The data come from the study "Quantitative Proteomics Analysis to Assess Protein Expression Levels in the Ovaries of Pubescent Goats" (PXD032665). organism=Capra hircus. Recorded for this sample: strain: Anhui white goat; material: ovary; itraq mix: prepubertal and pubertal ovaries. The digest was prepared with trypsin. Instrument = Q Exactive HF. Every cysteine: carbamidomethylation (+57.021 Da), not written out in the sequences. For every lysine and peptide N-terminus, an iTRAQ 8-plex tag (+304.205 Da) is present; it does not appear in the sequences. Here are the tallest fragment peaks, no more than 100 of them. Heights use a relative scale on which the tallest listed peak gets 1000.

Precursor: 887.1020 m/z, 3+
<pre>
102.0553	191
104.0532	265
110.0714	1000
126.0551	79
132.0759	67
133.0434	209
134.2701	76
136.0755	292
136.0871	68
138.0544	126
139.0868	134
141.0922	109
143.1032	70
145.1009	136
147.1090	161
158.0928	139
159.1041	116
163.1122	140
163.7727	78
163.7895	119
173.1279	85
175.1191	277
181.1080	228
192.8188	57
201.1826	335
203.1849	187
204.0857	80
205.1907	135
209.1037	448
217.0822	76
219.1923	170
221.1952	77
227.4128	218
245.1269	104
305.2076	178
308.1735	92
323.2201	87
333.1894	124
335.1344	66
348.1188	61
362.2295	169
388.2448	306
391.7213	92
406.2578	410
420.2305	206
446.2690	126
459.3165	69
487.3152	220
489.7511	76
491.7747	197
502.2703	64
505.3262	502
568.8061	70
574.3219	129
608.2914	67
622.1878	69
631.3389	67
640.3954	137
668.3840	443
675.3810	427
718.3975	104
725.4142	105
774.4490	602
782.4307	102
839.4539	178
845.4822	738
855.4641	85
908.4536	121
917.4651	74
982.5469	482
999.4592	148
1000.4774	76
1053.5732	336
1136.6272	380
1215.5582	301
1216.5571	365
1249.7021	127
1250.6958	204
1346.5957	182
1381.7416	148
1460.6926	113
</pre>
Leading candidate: TVYGGGCSEMLM(ox)AHAVTQLASR (prob. 90%) or TVYGGGCSEM(ox)LMAHAVTQLASR (prob. 10%)
Localization is not certain.
Modified residues: oxidation on M12; Theoretical neutral mass: 2658.2871 Da; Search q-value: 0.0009; Measured neutral mass: 2658.284 Da
Ion assignments for the first candidate: 110.0714: immonium H, 845.4822: y8, 774.4490: y7, 505.3262: b2, 982.5469: y9, 209.1037: int(AH), 668.3840: b3, 675.3810: y6, 406.2578: b1, 1216.5571: b9 iso1, 1053.5732: y10, 1215.5582: b9, 136.0755: immonium Y, 175.1191: y1, 104.0532: immonium M, 181.1080: int(AH-CO), 487.3152: b2-H2O, 133.0434: immonium C(cam), 491.7747: y9++, 102.0553: immonium E, 1346.5957: b10, 839.4539: b6, 158.0928: y1-NH3, 640.3954: a3, 574.3219: y5, 1249.7021: y12-CH4SO, 446.2690: y4, 333.1894: y3, 725.4142: b4, 245.1269: y2-NH3, 782.4307: b5, 308.1735: int(HAV), 217.0822: int(SE), 335.1344: int(YGGG), 348.1188: int(SEM)